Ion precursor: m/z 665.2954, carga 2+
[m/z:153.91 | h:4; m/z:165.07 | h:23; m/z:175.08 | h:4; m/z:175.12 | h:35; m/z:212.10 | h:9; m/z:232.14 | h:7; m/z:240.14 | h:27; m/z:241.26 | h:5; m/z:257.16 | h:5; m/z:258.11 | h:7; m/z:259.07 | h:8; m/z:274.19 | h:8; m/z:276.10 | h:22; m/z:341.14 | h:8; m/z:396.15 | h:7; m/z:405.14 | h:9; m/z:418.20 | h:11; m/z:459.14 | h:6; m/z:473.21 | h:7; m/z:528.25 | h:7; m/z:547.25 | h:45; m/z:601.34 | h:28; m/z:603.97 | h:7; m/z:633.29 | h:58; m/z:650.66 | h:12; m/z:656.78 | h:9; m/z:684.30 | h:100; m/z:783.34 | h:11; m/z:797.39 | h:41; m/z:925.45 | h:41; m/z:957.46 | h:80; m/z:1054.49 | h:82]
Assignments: 175.12 y1, 418.20 y3, 547.25 y4, 684.30 y5, 797.39 y6, 925.45 y7, 1054.49 y8, 276.10 b2, 405.14 b3, 783.34 b6, 212.10 b2-CH4SO, 259.07 b2-NH3, 341.14 b3-CH4SO, 633.29 p-CH4SO 2+, 656.78 p-NH3 2+, 258.11 int. QE
Rank 1: M[Oxidation]QEQLHENER, secure
Modifications: oxidation on M1; Chemical formula: C52H84N18O21S; Theoretical neutral mass: 1328.5779 Da; Mass error: -1.3 ppm; Share of listed intensity explained: 68%; Cleavages seen: 7 of 9; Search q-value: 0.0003; Measured neutral mass: 1328.576 Da

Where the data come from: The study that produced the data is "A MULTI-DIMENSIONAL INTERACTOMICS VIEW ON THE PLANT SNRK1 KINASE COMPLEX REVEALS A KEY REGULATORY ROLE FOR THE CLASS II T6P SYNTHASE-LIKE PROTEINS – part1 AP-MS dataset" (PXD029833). Sample from Arabidopsis thaliana. Protease for the digest: trypsin.